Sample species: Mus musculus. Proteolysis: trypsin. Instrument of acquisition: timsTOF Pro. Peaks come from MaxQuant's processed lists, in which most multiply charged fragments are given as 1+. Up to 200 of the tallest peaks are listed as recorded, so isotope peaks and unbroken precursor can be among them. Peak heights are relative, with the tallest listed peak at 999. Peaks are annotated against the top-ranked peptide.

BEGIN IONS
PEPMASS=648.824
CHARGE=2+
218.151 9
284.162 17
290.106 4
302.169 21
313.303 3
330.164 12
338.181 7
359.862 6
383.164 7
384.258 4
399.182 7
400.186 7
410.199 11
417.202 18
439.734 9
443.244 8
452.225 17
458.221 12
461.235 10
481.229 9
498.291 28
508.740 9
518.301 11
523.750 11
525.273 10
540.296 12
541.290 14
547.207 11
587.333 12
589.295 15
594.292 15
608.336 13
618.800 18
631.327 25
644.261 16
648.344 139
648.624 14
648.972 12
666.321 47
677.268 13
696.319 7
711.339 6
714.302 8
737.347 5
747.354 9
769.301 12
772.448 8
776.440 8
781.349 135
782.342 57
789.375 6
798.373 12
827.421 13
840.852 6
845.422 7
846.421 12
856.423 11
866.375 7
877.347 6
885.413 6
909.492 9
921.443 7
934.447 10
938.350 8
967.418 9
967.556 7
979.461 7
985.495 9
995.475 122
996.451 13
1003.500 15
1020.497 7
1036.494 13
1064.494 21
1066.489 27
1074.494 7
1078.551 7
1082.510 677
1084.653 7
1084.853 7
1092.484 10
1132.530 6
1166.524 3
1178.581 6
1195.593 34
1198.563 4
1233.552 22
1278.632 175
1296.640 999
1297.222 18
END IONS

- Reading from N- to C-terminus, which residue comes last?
  Arginine [R].

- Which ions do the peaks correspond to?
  [(284.162, "b3-H2O"), (302.169, "b3"), (330.164, "K(hib)D internal"), (338.181, "y2"), (452.225, "y3"), (498.291, "b4-H2O"), (589.295, "y9-H2O++"), (631.327, "b5"), (666.321, "y5"), (781.349, "y6"), (827.421, "b7-H2O"), (845.422, "b7"), (995.475, "y7"), (1064.494, "y8-H2O"), (1082.510, "y8"), (1178.581, "y9-NH3"), (1195.593, "y9"), (1296.640, "precursor")]

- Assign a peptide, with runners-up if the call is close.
  TLSK(hib)DDVNYR
Probability correct: 90%
Other candidates: none found